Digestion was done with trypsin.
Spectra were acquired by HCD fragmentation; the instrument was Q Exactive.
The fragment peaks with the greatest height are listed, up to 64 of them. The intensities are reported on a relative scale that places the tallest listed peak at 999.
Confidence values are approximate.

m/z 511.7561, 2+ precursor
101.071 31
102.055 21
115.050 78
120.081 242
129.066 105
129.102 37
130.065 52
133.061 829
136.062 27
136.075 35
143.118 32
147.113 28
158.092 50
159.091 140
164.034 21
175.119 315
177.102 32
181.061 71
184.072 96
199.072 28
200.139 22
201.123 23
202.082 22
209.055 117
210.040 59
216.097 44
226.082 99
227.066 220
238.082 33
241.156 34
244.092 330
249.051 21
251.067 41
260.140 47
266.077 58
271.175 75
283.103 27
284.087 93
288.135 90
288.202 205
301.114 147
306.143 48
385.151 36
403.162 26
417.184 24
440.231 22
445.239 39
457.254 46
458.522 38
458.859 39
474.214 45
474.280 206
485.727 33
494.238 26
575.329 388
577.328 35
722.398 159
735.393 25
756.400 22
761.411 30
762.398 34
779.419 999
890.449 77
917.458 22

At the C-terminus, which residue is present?
The residue is arginine (R).

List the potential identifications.
1. DQGFTWIR	very high, 99%

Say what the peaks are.
* 779.419 = y6
* 575.329 = y4
* 244.092 = b2
* 175.119 = y1
* 120.081 = F immonium
* 227.066 = b2-NH3
* 474.280 = y3
* 288.202 = y2
* 722.398 = y5
* 301.114 = b3
* 159.091 = W immonium
* 226.082 = b2-H2O
* 284.087 = b3-NH3
* 288.135 = int. TW
* 890.449 = y7-NH3
* 271.175 = y2-NH3
* 158.092 = y1-NH3
* 306.143 = int. GFT
* 260.140 = int. TW-CO
* 457.254 = y3-NH3
* 216.097 = a2
* 445.239 = y7-H2O++
* 762.398 = y6-NH3
* 101.071 = Q immonium
* 761.411 = y6-H2O
* 283.103 = b3-H2O

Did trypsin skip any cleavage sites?
There are none.

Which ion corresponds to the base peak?
At m/z 779.419: y6, corresponding to the last 6 residues (GFTWIR), charge 1+.